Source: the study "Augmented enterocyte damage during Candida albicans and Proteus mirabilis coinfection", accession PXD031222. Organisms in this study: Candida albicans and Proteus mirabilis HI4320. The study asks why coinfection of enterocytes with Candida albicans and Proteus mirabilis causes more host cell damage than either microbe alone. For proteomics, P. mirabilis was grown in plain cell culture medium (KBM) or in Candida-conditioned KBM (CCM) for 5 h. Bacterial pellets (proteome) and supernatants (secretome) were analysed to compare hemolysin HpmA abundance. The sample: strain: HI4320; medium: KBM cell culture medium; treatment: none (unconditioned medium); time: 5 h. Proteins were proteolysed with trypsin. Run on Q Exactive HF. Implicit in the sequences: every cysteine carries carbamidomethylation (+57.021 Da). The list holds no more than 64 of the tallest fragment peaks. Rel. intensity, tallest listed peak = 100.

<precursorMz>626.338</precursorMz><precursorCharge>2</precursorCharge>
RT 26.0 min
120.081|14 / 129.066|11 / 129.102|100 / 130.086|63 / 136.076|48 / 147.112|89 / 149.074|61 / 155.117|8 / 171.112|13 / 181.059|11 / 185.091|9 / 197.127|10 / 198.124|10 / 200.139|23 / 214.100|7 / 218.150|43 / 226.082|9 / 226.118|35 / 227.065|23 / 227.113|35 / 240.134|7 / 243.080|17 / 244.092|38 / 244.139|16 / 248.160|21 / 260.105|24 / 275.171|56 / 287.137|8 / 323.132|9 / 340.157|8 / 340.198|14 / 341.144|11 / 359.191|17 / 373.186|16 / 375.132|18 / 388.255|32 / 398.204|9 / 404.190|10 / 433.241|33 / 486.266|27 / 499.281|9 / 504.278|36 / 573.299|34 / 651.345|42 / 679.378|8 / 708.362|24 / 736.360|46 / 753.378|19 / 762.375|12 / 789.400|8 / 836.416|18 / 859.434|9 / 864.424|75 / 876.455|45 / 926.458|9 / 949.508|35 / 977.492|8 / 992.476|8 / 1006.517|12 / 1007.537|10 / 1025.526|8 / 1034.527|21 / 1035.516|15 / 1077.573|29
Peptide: SRLESYQLGAK 99%
Mods: none | Molecular formula: C54H90N16O18 | Intensity explained: 53% | Bonds covered: 8 of 10 | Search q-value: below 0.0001 | Source protein: Pyruvate kinase (pykF, B4EWN5) | Protein positions: 341-351 | Observed mass: 1250.661 Da | Residues the ladder does not order: S1-R2, L3-E4
Ions assigned: int. GA = 129.066 | y1-H2O+ = 129.102 | y1-NH3+ = 130.086 | imm(Y) = 136.076 | y1+ = 147.112 | int. LG = 171.112 | y2-H2O+ = 200.139 | y2+ = 218.150 | b2-NH3+ = 227.113 | b2+ = 244.139 | y3+ = 275.171 | y4+ = 388.255 | b4+ = 486.266 | y5-NH3+ = 499.281 | b5+ = 573.299 | y6+ = 679.378 | a6+ = 708.362 | b6+ = 736.360 | b7+ = 864.424 | a8+ = 949.508 | b8+ = 977.492 | b9+ = 1034.527